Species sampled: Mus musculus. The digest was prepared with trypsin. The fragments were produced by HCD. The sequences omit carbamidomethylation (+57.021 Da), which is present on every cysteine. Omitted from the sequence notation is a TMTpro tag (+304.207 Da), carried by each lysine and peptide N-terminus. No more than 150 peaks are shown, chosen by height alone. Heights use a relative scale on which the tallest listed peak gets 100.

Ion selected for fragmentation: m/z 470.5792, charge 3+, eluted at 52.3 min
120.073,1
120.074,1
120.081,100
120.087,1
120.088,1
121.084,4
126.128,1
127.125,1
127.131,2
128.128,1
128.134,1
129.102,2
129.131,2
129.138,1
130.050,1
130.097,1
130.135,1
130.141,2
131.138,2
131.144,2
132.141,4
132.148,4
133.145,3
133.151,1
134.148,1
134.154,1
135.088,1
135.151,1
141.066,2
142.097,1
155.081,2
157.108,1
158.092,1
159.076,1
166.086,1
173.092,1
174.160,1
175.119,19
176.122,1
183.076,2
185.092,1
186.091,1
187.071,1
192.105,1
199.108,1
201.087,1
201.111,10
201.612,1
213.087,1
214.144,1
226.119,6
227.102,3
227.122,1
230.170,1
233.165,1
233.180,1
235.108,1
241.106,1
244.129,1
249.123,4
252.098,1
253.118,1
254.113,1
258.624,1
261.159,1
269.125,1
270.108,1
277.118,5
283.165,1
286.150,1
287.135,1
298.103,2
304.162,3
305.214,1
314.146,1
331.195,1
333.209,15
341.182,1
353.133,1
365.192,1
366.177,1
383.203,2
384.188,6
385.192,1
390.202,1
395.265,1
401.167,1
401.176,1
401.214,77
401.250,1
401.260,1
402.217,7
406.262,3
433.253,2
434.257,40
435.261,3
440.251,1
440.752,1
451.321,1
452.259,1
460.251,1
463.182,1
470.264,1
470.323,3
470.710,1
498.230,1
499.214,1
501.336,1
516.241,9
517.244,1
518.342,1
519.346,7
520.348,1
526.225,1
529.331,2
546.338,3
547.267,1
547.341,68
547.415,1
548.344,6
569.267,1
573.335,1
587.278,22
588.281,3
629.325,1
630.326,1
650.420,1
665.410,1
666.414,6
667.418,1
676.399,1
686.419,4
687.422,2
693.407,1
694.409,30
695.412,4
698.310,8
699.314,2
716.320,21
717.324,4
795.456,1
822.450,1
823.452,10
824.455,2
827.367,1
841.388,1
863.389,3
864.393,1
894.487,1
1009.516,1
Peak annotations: 175.119 [y1] | 304.162 [y2] | 401.214 [y3] | 201.111 [y3(2+)] | 516.241 [y4] | 258.624 [y4(2+)] | 587.278 [y5] | 716.320 [y6] | 863.389 [y7] | 434.257 [b1] | 547.341 [b2] | 694.409 [b3] | 823.452 [b4] | 894.487 [b5] | 1009.516 [b6] | 157.108 [y1-H2O] | 158.092 [y1-NH3] | 286.150 [y2-H2O] | 287.135 [y2-NH3] | 383.203 [y3-H2O] | 384.188 [y3-NH3] | 192.105 [y3-H2O(2+)] | 498.230 [y4-H2O] | 499.214 [y4-NH3] | 569.267 [y5-H2O] | 698.310 [y6-H2O] | 529.331 [b2-H2O] | 676.399 [b3-H2O] | 406.262 [a1] | 519.346 [a2] | 666.414 [a3] | 795.456 [a4] | 159.076 [int(AD-CO)] | 173.092 [int(EA-CO)] | 183.076 [int(EA-H2O)] | 185.092 [int(DP-CO)] | 187.071 [int(AD)] | 199.108 [int(PE-CO)] | 201.087 [int(EA)] | 213.087 [int(DP)] | 227.102 [int(PE)] | 233.165 [int(LF-CO)] | 249.123 [int(FE-CO)] | 261.159 [int(LF)] | 277.118 [int(FE)] | 390.202 [int(LFE)] | 463.182 [int(FEAD)] | 120.081 [immonium F] | 305.214 [whole tag] | 126.128 [tag reporter] | 127.125 [tag reporter] | 127.131 [tag reporter] | 128.128 [tag reporter] | 128.134 [tag reporter] | 129.131 [tag reporter] | 129.138 [tag reporter] | 130.135 [tag reporter] | 130.141 [tag reporter] | 131.138 [tag reporter] | 131.144 [tag reporter] | 132.141 [tag reporter] | 132.148 [tag reporter] | 133.145 [tag reporter] | 133.151 [tag reporter] | 134.148 [tag reporter] | 134.154 [tag reporter] | 135.151 [tag reporter] | 121.084 [immonium F M+1] | 176.122 [y1 M+1] | 201.612 [y3(2+) M+1] | 385.192 [y3-NH3 M+1] | 402.217 [y3 M+1] | 435.261 [b1 M+1] | 517.244 [y4 M+1] | 520.348 [a2 M+1] | 548.344 [b2 M+1] | 588.281 [y5 M+1] | 667.418 [a3 M+1] | 695.412 [b3 M+1] | 699.314 [y6-H2O M+1] | 717.324 [y6 M+1] | 824.455 [b4 M+1] | 864.393 [y7 M+1]
Candidate: ELFEADPER
Certainty: 0.99
PTMs: only the fixed ones
Elemental formula: C56[13C]7H97N13[15N]2O21
Calculated monoisotopic mass: 1408.7159 Da
Neutral mass: 1408.716 Da